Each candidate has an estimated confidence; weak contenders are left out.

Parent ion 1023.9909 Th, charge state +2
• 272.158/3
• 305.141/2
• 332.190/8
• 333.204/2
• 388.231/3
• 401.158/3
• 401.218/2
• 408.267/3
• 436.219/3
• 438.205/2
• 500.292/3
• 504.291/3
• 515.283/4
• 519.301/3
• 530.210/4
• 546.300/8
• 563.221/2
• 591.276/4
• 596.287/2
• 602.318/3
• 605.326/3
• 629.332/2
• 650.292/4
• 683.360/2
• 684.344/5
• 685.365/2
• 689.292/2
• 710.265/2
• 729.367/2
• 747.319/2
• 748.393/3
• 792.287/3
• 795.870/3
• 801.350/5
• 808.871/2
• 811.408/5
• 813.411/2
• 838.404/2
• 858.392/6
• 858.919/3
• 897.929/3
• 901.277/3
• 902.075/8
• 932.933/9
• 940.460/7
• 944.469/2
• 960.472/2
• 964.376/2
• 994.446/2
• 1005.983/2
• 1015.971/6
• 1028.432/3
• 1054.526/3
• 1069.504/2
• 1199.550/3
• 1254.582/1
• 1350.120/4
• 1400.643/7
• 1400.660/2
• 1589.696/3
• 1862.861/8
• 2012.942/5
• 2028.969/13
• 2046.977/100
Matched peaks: 388.231 -> y3 +VNR, 546.300 -> y5 +SA, 683.360 -> y6 +H, 811.408 -> y7 +Q, 940.460 -> y8 +E, 1069.504 -> y9 +E, 650.292 -> y11^2 +TE, 1400.643 -> y12 +T, 808.871 -> y14^2 +SE, 858.392 -> y15^2 +V, 1862.861 -> y16 +F, 332.190 -> b3 +AIF, 748.393 -> b7, 500.292 -> b5-H2O, 629.332 -> b6-H2O, 960.472 -> b9-H2O, 2046.977 -> prec
Candidate: AIFVSETTEEEQHSAVNR, 99%
Explained intensity: 53%
Cleavages seen: 11 of 17
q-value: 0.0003
Protein match: A disintegrin and metallopeptidase domain 4 (Adam4, Q8CGQ2)
Position in protein: 738-755
Protein's organism: Mus musculus
Measured neutral mass: 2045.967 Da
Residues whose order the peaks leave open: A1-I2, S5-E6, T8-E9, S14-A15, V16-R18

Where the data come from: Sample: Mus musculus. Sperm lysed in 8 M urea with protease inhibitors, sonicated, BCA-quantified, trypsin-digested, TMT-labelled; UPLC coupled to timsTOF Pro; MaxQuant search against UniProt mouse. Experimental condition: material: sperm from caudal epididymis; time: 8 weeks old; multiplexed genotypes: Tmem232 knockout and wild type. Enzyme: trypsin. Measured on timsTOF Pro. Processing: isotope clusters collapsed and converted to charge 1; other peaks left as measured.